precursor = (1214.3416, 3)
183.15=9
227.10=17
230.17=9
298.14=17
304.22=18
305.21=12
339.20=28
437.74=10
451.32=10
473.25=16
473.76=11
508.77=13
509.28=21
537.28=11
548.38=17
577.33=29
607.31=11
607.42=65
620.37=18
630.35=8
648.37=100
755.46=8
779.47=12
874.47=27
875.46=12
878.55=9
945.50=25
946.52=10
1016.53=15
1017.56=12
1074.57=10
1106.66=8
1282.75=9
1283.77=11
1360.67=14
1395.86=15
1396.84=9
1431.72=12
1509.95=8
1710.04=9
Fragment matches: 607.42 y2; 304.22 y2^2+; 779.47 y4; 878.55 y5; 1282.75 y8; 577.33 b4; 648.37 b5; 945.50 b8; 1016.53 b9; 1360.67 b13; 1431.72 b14; 630.35 b5-18; 620.37 a5; 227.10 int. PE; 298.14 int. APE; 339.20 int. PLQ; 305.21 cleaved tag
Peptide call: (tmtpro)-AGGSAPEAAGSAEAPLQYSLLLQYLVGDK(tmtpro)R, probability 90%
Chemical formula: C150[13C]14H264N38[15N]4O50 | Precursor error: +7.5 ppm | Bonds covered: 10 of 29 | Source protein: Mitochondrial import inner membrane translocase subunit Tim22 (Timm22, Q9CQ85) | Protein's organism: Mus musculus | Precursor neutral mass: 3640.003 Da

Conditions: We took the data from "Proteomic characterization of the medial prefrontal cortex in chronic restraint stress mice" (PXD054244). The sample derives from Mus musculus. Digestion protease: trypsin. The mass spectrometer used for acquisition was Orbitrap Fusion Lumos.